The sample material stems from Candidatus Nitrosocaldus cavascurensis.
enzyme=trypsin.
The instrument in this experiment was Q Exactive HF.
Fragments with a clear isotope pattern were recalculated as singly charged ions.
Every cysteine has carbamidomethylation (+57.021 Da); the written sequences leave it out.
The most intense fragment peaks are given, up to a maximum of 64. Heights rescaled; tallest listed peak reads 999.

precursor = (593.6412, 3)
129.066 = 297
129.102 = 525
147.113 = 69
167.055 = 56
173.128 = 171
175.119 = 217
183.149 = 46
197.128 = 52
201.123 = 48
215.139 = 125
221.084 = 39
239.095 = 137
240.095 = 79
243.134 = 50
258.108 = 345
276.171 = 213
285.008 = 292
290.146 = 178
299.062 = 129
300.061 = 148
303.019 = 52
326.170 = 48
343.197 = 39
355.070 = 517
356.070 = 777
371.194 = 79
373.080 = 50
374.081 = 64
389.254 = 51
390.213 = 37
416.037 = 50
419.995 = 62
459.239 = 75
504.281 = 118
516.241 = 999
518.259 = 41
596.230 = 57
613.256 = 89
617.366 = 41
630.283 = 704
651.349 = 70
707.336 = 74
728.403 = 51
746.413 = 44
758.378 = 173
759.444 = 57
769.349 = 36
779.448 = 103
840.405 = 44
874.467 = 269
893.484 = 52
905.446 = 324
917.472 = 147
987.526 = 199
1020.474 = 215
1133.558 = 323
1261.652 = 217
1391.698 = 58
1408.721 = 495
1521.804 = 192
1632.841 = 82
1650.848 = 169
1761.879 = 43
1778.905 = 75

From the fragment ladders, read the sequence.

A neutral mass of 1777.902 Da follows from the precursor at m/z 593.6412 with charge 3+.

The y series is read from the C-terminus and starts from water plus a proton (19.018):
y1 175.119: +156.101 = R
y2 290.146: +115.027 = D
y4 516.241: +226.095 = perhaps E + P (order unknown)
y5 630.283: +114.042 = N
y6 758.378: +128.095 = K
y7 905.446: +147.068 = F
y8 1020.474: +115.028 = D
y9 1133.558: +113.084 = L/I
y10 1261.652: +128.094 = K
y11 1408.721: +147.069 = F
y12 1521.804: +113.083 = L/I
y13 1650.848: +129.044 = E
MH+ - last y ion: 128.06 = perhaps Q, or A + G (order unknown)

Series: b; read from: N-terminus; start: a proton (1.007):
b? 129.066: +128.059 = perhaps Q, or A + G (order unknown)
b? 258.108: +129.042 = E
b? 371.194: +113.086 = L/I
b? 518.259: +147.065 = F
b? 759.444: +241.185 = perhaps K + L/I (order unknown)
b? 874.467: +115.023 = D

Putting the steps together: (128.059 Da)ELFKLDFKN(226.095 Da)DR. This is not a full sequence. Any L could be I.

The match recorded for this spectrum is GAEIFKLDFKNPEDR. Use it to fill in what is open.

128.059 = GA (calculated 128.059)
226.095 = PE (calculated 226.095)
Calculated mass 1777.900 Da; observed 1777.902 Da.

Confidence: high, 99%
Interpreted peaks:
129.066: b2
175.119: y1
215.139: int EI-CO
240.095: b3-H2O
243.134: int EI
258.108: b3
276.171: int FK
290.146: y2
343.197: a4
371.194: b4
389.254: int IFK
390.213: int FKN
504.281: int FKLD
516.241: y4
518.259: b5
613.256: y5-NH3
630.283: y5
758.378: y6
759.444: b7
874.467: b8
905.446: y7
1020.474: y8
1133.558: y9
1261.652: y10
1391.698: y11-NH3
1408.721: y11
1521.804: y12
1632.841: y13-H2O
1650.848: y13
1778.905: p